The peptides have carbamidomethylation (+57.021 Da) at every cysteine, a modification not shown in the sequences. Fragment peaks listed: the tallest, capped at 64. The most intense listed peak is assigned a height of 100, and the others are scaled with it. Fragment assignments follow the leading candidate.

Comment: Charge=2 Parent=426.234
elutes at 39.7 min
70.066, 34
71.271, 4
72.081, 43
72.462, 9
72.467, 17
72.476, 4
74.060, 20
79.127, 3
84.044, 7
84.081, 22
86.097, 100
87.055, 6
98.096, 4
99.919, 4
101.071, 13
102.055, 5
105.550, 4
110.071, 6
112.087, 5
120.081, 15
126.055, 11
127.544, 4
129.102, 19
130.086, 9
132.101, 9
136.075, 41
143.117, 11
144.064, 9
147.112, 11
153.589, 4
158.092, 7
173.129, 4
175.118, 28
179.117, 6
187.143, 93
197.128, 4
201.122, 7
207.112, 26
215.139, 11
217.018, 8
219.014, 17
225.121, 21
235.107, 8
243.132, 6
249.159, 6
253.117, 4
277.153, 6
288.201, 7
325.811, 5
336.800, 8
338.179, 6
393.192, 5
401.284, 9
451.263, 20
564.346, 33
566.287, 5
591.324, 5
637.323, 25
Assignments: 74.060 [a(1)], 86.097 [immonium L/I], 112.087 [immonium R-NH3], 136.075 [immonium Y], 158.092 [y(1)-NH3], 175.118 [y(1)], 187.143 [a(2)], 197.128 [b(2)-H2O], 215.139 [b(2)], 249.159 [internal LY-CO], 277.153 [internal LY], 338.179 [y(2)], 451.263 [y(3)], 566.287 [y(4)], 637.323 [y(5)]
Peptide call: TLADLYR (confidence 99%)
Formula: C38H62N10O12
Intensity explained: 45%
Backbone bonds with an ion: 5 of 6
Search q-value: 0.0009
Protein: DNA ligase (ligA, A0A0K2GCN1)
Residues: 502-508
Protein's organism: Nitrospira moscoviensis
Neutral mass: 850.453 Da

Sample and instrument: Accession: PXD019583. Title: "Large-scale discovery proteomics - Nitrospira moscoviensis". The sample is from Nitrospira moscoviensis. Conditions of this sample: run type: fraction series; strain: M-1; genome: NZ_CP011801.1; material: cells; medium: NOB mineral salts medium with nitrite; setting: membrane bioreactor, steady state; extract: soluble protein fraction, high pH reversed-phase fractionated; fraction: high pH fraction 3. Proteins were digested with trypsin. These spectra were measured on Q Exactive.